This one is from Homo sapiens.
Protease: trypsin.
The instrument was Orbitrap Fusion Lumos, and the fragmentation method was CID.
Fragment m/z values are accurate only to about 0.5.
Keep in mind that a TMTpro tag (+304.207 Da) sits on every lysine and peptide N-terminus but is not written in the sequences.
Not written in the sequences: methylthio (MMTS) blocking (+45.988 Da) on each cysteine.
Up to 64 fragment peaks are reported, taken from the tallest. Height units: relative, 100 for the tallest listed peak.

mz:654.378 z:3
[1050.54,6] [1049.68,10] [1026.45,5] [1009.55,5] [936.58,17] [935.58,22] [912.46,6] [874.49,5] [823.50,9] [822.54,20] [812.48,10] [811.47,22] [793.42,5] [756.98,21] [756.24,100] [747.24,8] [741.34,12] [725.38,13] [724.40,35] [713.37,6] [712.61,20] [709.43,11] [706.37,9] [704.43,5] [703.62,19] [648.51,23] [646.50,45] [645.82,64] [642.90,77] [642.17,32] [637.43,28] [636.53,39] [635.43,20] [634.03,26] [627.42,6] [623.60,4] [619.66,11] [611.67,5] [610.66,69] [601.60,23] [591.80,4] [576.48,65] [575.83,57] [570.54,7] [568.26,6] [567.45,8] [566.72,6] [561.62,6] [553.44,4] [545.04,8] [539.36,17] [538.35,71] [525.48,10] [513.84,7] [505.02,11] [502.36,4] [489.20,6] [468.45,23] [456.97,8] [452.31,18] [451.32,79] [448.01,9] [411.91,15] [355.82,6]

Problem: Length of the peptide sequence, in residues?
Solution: The peptide is 13 residues long.

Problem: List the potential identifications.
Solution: GSFLLLNTSADSK
Probability: 0.99

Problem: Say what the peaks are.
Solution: b5^2 411.91; y1 451.32; y1 iso1 452.31; y6^2 456.97; b6^2 468.45; y7^2 513.84; b7^2 525.48; y2 538.35; y2 iso1 539.36; y8^2 570.54; b8^2 575.83; b9^2 619.66; y3-H2O 635.43; b10-H2O^2 645.82; precursor-H2O^3 648.51; b11-H2O^2 703.62; y4-H2O 706.37; b4 709.43; b11^2 712.61; y4 724.40; y4 iso1 725.38; b12^2 756.24; y11^2 756.98; y5-H2O 793.42; y5 811.47; y5 iso1 812.48; b5 822.54; b5 iso1 823.50; y6 912.46; b6 935.58; y7-NH3 1009.55; y7 1026.45; b7 1049.68; b7 iso1 1050.54

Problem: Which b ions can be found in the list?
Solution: b4, b5, b6, b7, b8, b9, b11 and b12.